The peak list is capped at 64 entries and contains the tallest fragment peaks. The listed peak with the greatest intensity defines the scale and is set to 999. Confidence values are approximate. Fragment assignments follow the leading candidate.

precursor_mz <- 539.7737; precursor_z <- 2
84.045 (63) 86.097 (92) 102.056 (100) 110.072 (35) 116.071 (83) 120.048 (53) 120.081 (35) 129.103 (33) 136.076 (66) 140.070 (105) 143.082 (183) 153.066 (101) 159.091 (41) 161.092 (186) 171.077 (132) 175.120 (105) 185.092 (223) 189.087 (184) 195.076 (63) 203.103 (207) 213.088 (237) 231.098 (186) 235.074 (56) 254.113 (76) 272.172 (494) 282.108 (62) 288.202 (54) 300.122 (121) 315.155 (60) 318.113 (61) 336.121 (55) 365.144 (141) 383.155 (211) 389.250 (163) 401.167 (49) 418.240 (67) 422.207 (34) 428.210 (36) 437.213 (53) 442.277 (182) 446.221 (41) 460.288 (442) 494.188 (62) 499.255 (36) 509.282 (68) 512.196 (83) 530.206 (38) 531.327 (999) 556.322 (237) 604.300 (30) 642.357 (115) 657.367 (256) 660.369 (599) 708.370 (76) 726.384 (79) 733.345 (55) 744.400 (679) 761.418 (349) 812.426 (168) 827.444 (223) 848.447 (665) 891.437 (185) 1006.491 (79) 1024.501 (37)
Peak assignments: 84.045 = imm E-H2O; 86.097 = imm L/I; 102.056 = a1; 143.082 = internal AA; 161.092 = internal TS-CO; 171.077 = internal TS-H2O; 189.087 = internal TS; 203.103 = a2; 213.088 = b2-H2O; 231.098 = b2; 288.202 = y2; 300.122 = b3-H2O; 389.250 = y3; 401.167 = b4-H2O; 442.277 = y4-H2O; 460.288 = y4; 530.206 = b5-H2O; 531.327 = y5; 642.357 = y6-H2O; 660.369 = y6; 761.418 = y7; 848.447 = y8
Likeliest peptide: ETSTEAATRL
Confidence: 99%
Molecular formula: C43H75N13O19 | Precursor mass error: +2.4 ppm | Share of listed intensity explained: 53% | Bond coverage: 7 of 9 | Protein: DNA-directed RNA polymerases I, II, and III subunit RPABC3 (POLR2H, P52434) | Protein positions: 103-112 | Measured neutral mass: 1077.533 Da

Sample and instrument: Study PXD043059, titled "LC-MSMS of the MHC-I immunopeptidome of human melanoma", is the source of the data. Sampled organism(s): Homo sapiens. Conditions of this sample: extract: MHC class I immunoprecipitated peptides. The peptides under study were measured in the absence of a protease digestion step. MS instrument: orbitrap.